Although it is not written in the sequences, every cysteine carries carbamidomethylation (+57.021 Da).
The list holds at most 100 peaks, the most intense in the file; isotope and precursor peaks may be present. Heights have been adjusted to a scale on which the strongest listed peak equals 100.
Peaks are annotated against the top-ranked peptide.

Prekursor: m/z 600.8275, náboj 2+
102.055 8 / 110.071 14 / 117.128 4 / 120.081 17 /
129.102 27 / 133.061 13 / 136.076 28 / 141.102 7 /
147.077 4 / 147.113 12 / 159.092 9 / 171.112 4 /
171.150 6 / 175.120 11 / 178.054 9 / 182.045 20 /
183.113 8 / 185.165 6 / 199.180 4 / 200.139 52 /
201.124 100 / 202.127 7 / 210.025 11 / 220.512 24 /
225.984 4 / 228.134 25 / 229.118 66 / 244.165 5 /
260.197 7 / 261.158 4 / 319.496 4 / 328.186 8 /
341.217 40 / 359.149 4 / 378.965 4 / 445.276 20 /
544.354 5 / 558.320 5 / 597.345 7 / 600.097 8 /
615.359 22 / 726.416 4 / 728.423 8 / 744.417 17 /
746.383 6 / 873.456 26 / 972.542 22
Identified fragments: {"102.055": "E immonium", "129.102": "y1-H2O", "147.113": "y1", "171.112": "internal-AV", "201.124": "a2", "202.127": "a2 isotope", "228.134": "internal-AVG", "229.118": "b2", "260.197": "y2", "328.186": "b3", "445.276": "y4", "726.416": "y7-H2O", "744.417": "y7", "972.542": "y9"}
Top candidate: DIVEEAVGQIK
Certainty: 99%
Alternative assignments: none in contention
Modified residues: none
Molecular formula: C52H89N13O19
Monoisotopic mass: 1199.6398 Da
Backbone bonds with an ion: 6 of 10
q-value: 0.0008
Neutral mass: 1199.640 Da

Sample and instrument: The proteins underwent trypsin digestion. MS/MS acquired on Orbitrap Fusion. Fragments with a clear isotope pattern were recalculated as singly charged ions.